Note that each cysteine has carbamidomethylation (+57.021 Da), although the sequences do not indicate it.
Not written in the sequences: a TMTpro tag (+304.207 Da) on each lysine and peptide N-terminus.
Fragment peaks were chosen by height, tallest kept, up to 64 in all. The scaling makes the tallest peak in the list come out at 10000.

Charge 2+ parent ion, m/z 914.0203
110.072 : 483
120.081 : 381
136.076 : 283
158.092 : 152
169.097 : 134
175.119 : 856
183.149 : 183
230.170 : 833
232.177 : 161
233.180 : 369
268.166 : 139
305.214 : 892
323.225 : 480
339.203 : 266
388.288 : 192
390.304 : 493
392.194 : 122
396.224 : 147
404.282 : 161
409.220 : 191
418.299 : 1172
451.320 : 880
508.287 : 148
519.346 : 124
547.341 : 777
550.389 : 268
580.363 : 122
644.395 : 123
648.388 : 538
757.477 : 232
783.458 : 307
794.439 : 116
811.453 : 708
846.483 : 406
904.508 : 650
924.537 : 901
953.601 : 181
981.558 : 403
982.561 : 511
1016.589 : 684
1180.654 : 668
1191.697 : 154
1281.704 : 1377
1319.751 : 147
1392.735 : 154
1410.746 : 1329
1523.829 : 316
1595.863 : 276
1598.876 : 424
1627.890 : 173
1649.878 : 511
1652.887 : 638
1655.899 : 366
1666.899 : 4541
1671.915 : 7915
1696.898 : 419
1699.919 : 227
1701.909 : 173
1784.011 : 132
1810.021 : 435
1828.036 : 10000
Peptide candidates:
  LETYLGPLQVAYR, very high
Modifications: only the fixed ones | Theoretical neutral mass: 1826.0263 Da | Intensity explained: 20% | Bonds covered: 10 of 12 | Measured neutral mass: 1826.026 Da
Marked peaks:
- imm(Y), 136.08
- y1-NH3, 158.09
- y1, 175.12
- whole tag, 305.21
- a1, 390.30
- y3-NH3, 392.19
- y3, 409.22
- b1, 418.30
- y4, 508.29
- a2, 519.35
- b2, 547.34
- b3, 648.39
- a4, 783.46
- b4, 811.45
- y7, 846.48
- b5, 924.54
- b6, 981.56
- y9, 1016.59
- b8, 1191.70
- b9, 1319.75

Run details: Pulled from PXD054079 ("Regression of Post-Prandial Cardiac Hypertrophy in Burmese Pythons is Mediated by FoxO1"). The sample originates from Python bivittatus. Proteolysis: trypsin. Instrument | Q Exactive HF-X. The software merged each recognised isotope cluster into one peak at charge 1.